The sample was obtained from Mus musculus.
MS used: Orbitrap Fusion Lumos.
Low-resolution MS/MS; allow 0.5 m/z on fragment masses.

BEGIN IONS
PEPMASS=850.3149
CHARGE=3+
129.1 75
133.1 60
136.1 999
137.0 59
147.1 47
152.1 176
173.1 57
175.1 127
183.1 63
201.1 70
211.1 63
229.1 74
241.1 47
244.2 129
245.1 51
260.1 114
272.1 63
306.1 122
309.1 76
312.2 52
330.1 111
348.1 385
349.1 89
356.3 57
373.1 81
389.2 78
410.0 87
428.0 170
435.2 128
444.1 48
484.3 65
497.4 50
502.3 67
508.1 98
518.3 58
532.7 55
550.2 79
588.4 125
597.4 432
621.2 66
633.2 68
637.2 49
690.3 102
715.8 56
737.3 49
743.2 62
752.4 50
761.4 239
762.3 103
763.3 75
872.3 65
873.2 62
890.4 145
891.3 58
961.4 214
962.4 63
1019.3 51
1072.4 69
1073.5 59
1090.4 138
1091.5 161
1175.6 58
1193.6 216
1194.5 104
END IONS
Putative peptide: MQEEDQEEDQVEAEAS[Phospho]ADEMR
Conf.: 99%
Lower-ranked matches: none close
PTMs: phosphorylation on S16
Calculated monoisotopic mass: 2547.9255 Da
Explained intensity: 25%
Backbone bonds with an ion: 10 of 20
Protein match: Calcium/calmodulin-dependent protein kinase type IV (Camk4, P08414)
Residues the ladder does not order: M1-Q2, Q6-E8, D9-S16
Peaks accounted for: 761.4 -> y7-H3PO4 or b6; 961.4 -> y9-H3PO4; 890.4 -> y8-H3PO4 or b7; 1090.4 -> y10-H3PO4; 435.2 -> y3; 175.1 -> y1; 306.1 -> y2; 260.1 -> b2; 690.3 -> y6-H3PO4; 550.2 -> y4; 389.2 -> b3; 633.2 -> b5; 621.2 -> y5; 962.4 -> y9-H3PO4 iso1; 518.3 -> b4; 1019.3 -> b8